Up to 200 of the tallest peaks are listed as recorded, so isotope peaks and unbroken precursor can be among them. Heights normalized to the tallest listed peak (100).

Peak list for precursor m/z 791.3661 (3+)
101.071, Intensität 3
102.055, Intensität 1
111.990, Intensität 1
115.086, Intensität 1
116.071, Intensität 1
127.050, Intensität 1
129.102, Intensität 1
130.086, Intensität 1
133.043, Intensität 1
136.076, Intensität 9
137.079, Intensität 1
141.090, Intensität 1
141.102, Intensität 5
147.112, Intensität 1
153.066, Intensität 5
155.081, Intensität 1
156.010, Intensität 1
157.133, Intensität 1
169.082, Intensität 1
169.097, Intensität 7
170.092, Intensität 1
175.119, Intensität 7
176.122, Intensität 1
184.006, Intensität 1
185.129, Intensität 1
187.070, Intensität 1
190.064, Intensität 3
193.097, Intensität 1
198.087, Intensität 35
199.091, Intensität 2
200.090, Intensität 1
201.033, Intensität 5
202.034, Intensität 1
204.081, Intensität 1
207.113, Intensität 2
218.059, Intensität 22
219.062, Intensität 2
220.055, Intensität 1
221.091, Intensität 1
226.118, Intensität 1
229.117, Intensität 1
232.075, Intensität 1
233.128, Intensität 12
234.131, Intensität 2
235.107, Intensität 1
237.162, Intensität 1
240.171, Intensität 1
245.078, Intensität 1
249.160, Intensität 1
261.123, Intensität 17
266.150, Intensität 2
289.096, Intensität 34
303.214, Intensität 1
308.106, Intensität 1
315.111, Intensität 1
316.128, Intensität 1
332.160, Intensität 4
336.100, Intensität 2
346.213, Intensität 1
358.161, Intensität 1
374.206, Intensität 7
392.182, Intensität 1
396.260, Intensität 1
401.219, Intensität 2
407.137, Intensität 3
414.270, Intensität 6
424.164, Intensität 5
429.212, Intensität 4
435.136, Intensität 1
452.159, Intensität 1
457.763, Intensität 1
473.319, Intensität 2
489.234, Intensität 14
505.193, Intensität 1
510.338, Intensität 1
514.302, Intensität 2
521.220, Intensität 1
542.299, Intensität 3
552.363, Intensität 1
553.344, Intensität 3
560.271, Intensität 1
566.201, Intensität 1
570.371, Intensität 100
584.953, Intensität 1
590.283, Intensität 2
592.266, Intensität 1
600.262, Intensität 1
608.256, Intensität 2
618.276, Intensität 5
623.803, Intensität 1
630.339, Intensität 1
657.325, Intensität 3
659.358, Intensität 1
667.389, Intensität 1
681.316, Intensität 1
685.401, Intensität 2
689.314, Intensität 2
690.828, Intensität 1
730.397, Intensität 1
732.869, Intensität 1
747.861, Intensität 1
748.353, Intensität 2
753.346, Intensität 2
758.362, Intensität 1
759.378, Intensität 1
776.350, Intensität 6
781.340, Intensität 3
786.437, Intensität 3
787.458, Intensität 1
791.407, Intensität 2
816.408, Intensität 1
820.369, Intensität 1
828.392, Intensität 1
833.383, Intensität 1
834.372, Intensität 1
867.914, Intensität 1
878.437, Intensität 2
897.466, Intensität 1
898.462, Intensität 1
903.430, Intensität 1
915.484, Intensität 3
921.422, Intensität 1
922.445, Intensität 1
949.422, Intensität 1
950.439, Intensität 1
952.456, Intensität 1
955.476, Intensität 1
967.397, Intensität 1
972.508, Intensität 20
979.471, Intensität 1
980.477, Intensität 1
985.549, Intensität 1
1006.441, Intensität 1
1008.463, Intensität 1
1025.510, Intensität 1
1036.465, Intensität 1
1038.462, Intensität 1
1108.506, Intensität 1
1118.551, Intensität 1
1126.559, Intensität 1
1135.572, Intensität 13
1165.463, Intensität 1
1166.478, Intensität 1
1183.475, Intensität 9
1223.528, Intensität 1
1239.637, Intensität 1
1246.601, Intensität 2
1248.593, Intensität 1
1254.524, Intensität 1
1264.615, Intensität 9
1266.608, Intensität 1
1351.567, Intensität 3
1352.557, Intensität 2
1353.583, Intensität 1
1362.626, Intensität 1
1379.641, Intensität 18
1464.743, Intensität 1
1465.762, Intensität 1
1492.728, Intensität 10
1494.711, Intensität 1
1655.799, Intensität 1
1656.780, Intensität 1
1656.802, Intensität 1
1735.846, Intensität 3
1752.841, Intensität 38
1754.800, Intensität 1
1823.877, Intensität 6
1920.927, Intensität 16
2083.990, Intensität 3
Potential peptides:
1) GC[Carbamidomethyl]AYPAPYLDEYGETDPGLKR: confident, 99%
Modified residues: carbamidomethylation on C2
Elemental formula: C105H154N26O35S
Monoisotopic mass: 2371.0791 Da
Precursor mass error: -1.1 ppm
Matched intensity: 74%
Bonds covered: 17 of 20
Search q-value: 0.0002
Labelled peaks: 102.055: immonium E, 133.043: immonium C(cam), 136.076: immonium Y, 137.079: immonium Y isotope, 141.102: int PA-CO, 155.081: int PG, 169.097: int PA, 175.119: y1, 176.122: y1 isotope, 187.070: int GE, 190.064: a2, 193.097: int YG-CO, 204.081: int C[Carbamidomethyl]A-CO, 207.113: int AY-CO, 218.059: b2, 219.062: b2 isotope, 221.091: int YG, 229.117: int LD, 232.075: int C[Carbamidomethyl]A, 233.128: int YP-CO, 234.131: int YP-CO isotope, 235.107: int AY, 237.162: y4++, 245.078: int DE, 261.123: int YP, 266.150: int PAP, 289.096: b3, 303.214: y2, 332.160: int AYP, 358.161: int LDE, 374.206: int PYL, 392.182: int YLD, 396.260: int PGLK, 424.164: a4, 429.212: int YPAP, 452.159: b4, 473.319: y4, 489.234: int PYLD, 521.220: int YLDE, 542.299: int PAPYL, 553.344: y5-NH3, 570.371: y5, 618.276: int PYLDE, 623.803: y11-H2O++, 657.325: int PAPYLD, 667.389: y6-H2O, 681.316: y12-H2O++, 685.401: y6, 781.340: int PYLDEY, 828.392: y14++, 867.914: y15-H2O++, 898.462: y8-NH3, 903.430: y16-H2O++, 915.484: y8, 952.456: y17-NH3++, 955.476: y9-NH3, 972.508: y9, 1118.551: y10-NH3, 1135.572: y10, 1246.601: y11-H2O, 1264.615: y11, 1362.626: y12-NH3, 1379.641: y12, 1492.728: y13, 1655.799: y14, 1656.802: y14 isotope, 1752.841: y15, 1823.877: y16, 1920.927: y17, 2083.990: y18

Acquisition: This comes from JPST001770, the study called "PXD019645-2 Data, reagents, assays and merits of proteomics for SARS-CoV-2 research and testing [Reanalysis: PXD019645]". Proteins were subjected to digestion with trypsin. Measurements were performed with Orbitrap Fusion Lumos as the instrument.